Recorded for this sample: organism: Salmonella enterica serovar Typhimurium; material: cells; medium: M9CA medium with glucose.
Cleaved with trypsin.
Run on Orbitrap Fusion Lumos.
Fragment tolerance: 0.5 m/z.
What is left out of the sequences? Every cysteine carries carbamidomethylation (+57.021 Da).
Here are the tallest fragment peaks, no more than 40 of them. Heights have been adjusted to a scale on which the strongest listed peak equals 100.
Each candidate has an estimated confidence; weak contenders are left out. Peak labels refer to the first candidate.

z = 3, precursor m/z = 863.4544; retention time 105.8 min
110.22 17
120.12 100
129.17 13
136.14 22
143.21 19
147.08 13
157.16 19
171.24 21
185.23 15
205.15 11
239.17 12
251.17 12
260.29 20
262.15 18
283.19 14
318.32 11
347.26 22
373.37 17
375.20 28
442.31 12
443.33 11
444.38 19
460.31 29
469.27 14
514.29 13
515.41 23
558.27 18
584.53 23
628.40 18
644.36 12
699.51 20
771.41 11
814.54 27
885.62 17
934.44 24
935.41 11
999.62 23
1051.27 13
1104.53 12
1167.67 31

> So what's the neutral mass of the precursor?
The expression (m/z − 1.00728) × 3 evaluates to 2587.341 Da.

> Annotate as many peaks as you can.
{"imm(H)": 110.22, "imm(F)": 120.12, "y1-H2O": 129.17, "imm(Y)": 136.14, "a2": 143.21, "y1": 147.08, "b2": 171.24, "y2": 260.29, "b3": 318.32, "a4": 347.26, "y3": 373.37, "b4": 375.20, "y4": 444.38, "a5": 460.31, "y5": 515.41, "y12 2+": 584.53, "y6": 628.40, "y7": 699.51, "y8": 814.54, "y9": 885.62, "y10": 999.62, "y20 2+": 1051.27, "y12": 1167.67}

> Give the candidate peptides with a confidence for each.
LGFGIYNVHTGFDPANADALAALLK - confident